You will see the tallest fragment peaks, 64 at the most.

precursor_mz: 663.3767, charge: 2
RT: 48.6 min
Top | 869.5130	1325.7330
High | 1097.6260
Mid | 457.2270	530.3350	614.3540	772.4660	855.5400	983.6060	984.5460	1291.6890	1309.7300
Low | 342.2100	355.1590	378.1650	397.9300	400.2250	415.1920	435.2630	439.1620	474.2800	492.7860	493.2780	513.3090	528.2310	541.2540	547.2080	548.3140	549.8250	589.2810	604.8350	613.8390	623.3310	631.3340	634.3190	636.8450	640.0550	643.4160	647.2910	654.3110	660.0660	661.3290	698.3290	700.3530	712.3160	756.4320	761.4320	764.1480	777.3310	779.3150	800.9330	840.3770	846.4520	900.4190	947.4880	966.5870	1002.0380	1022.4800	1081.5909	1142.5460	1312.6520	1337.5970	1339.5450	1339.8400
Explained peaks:
  530.3350 y4
  643.4160 y5
  772.4660 y6
  869.5130 y7
  435.2630 y7 2+
  984.5460 y8
  1097.6260 y9
  613.8390 y10 2+
  457.2270 b4
  513.3090 y4-NH3
  604.8350 y10-H2O 2+
  1325.7330 parent
Proposed peptides:
1. VELDPEIQKVR (prob. 50%)
2. VEIDPEIQKVR (prob. 50%)
Neutral mass: 1324.739 Da

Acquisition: The analysed material came from Homo sapiens. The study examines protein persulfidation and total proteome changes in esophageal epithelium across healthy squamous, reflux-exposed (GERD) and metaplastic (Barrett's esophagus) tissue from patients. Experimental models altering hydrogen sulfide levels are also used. Experimental condition: material: esophageal biopsy. Peptides were generated by digestion with trypsin. Instrument | timsTOF Pro 2.